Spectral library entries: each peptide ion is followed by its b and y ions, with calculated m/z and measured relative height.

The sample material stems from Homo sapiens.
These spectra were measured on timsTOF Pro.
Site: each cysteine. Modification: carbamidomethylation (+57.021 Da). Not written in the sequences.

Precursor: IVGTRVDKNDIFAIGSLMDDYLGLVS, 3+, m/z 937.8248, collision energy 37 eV
    375.224; 55% <y4>
    488.308; 64% <y5>
    606.341; 48% <b11 2+>
    679.875; 78% <b12 2+>
    715.394; 56% <b13 2+>
    741.425; 52% <b7>
    766.398; 100% <y7>
    771.936; 80% <b14 2+>
    800.446; 84% <b15 2+>
    843.962; 66% <b16 2+>
    869.520; 61% <b8>
    900.504; 51% <b17 2+>
    966.025; 78% <b18 2+>
    1023.538; 47% <b19 2+>
    1081.052; 48% <b20 2+>
    1162.583; 96% <b21 2+>
    1219.125; 71% <b22 2+>
    1221.123; 52% <y22 2+>
    1247.636; 66% <b23 2+>
    1269.603; 31% <y12>
    1304.178; 46% <b24 2+>
    1429.780; 42% <b13>

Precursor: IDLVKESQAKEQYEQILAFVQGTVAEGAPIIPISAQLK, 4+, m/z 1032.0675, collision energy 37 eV
    540.345; 100% <y10 2+>
    546.325; 47% <y5>
    668.895; 64% <y13 2+>
    685.370; 44% <b12 2+>
    756.461; 55% <y7>
    869.545; 39% <y8>
    895.452; 45% <b15 2+>
    951.994; 60% <b16 2+>
    982.630; 31% <y9>
    1008.536; 27% <b17 2+>
    1044.055; 42% <b18 2+>
    1079.682; 34% <y10>
    1112.141; 75% <y22 2+>
    1117.589; 43% <b19 2+>
    1150.719; 42% <y11>
    1167.123; 55% <b20 2+>
    1207.741; 13% <y12>
    1231.152; 46% <b21 2+>
    1232.712; 25% <y24 2+>
    1310.187; 26% <b23 2+>
    1395.240; 35% <b25 2+>
    1459.761; 53% <b26 2+>
    1488.272; 56% <b27 2+>

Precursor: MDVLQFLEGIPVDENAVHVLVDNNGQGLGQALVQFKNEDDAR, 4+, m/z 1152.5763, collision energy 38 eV
    360.151; 96% <y6 2+>
    459.227; 50% <b4>
    587.286; 61% <b5>
    734.354; 78% <b6>
    976.481; 100% <b8>
    1110.572; 78% <b20 2+>
    1146.586; 27% <b10>
    1342.708; 46% <b12>

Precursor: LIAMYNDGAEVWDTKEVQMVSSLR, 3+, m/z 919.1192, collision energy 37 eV
    227.175; 61% <b2>
    298.213; 62% <b3>
    592.316; 40% <b5>
    639.348; 55% <y11 2+>
    692.376; 100% <y6>
    696.861; 33% <y12 2+>
    820.435; 35% <y7>
    821.386; 26% <b7>
    839.435; 57% <y14 2+>
    918.927; 68% <b16 2+>
    919.503; 13% <y8>
    939.475; 34% <y16 2+>
    967.986; 43% <y17 2+>
    1025.499; 41% <y18 2+>
    1082.521; 53% <y19 2+>
    1164.052; 46% <y20 2+>
    1177.556; 5% <b11>
    1229.573; 32% <y21 2+>
    1265.091; 60% <y22 2+>

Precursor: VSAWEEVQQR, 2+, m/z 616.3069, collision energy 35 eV
    303.178; 87% <y2>
    431.236; 40% <y3>
    530.305; 71% <y4>
    659.347; 90% <y5>
    788.390; 66% <y6>
    801.378; 9% <b7>
    974.469; 64% <y7>
    1045.506; 36% <y8>
    1132.538; 100% <y9>

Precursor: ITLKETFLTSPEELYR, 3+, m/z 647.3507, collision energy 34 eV
    215.139; 29% <b2>
    338.182; 21% <y2>
    403.706; 56% <y6 2+>
    447.222; 36% <y7 2+>
    451.266; 28% <y3>
    473.784; 34% <b8 2+>
    580.309; 25% <y4>
    585.361; 13% <b5>
    686.408; 16% <b6>
    709.352; 24% <y5>
    806.404; 100% <y6>
    833.477; 24% <b7>
    863.457; 37% <y14 2+>
    893.436; 25% <y7>
    946.561; 16% <b8>
    994.484; 25% <y8>
    1047.609; 16% <b9>

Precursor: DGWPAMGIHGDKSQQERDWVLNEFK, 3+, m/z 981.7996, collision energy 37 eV
    650.351; 80% <y5>
    658.265; 60% <b6>
    715.287; 82% <b7>
    828.371; 100% <b8>
    839.913; 70% <y13 2+>
    1143.567; 50% <y19 2+>
    1265.573; 36% <b12>

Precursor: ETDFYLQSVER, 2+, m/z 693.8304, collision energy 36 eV
    304.162; 47% <y2>
    346.124; 40% <b3>
    490.262; 5% <y4>
    493.193; 27% <b4>
    618.321; 100% <y5>
    656.256; 12% <b5>
    731.405; 40% <y6>
    894.468; 46% <y7>
    1041.536; 26% <y8>
    1083.499; 21% <b9>
    1156.563; 13% <y9>

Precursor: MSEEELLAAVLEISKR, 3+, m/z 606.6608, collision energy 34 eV
    477.165; 100% <b4>
    503.330; 63% <y4>
    550.345; 91% <y10 2+>
    632.373; 72% <y5>
    719.292; 60% <b6>
    745.457; 44% <y6>
    844.525; 18% <y7>
    915.562; 16% <y8>
    986.599; 64% <y9>
    1099.683; 17% <y10>

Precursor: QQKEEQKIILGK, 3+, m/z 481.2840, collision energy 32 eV
    204.134; 77% <y2>
    317.218; 61% <y3>
    430.302; 28% <y4>
    450.233; 51% <b7 2+>
    543.386; 47% <y5>
    563.317; 58% <b9 2+>
    593.364; 85% <y10 2+>
    643.305; 93% <b5>
    671.481; 13% <y6>
    771.363; 55% <b6>
    1012.542; 100% <b8>

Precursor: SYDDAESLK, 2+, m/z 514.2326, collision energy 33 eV
    260.197; 98% <y2>
    347.229; 88% <y3>
    476.271; 57% <y4>
    481.157; 43% <b4>
    547.309; 100% <y5>
    662.336; 57% <y6>
    777.362; 30% <y7>
    940.426; 33% <y8>

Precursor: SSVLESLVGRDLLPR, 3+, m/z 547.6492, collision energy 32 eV
    463.283; 67% <y8 2+>
    498.340; 100% <y4>
    563.341; 44% <y10 2+>
    613.367; 26% <y5>
    627.862; 51% <y11 2+>
    684.404; 46% <y12 2+>
    733.938; 91% <y13 2+>
    777.454; 29% <y14 2+>
    826.489; 42% <y7>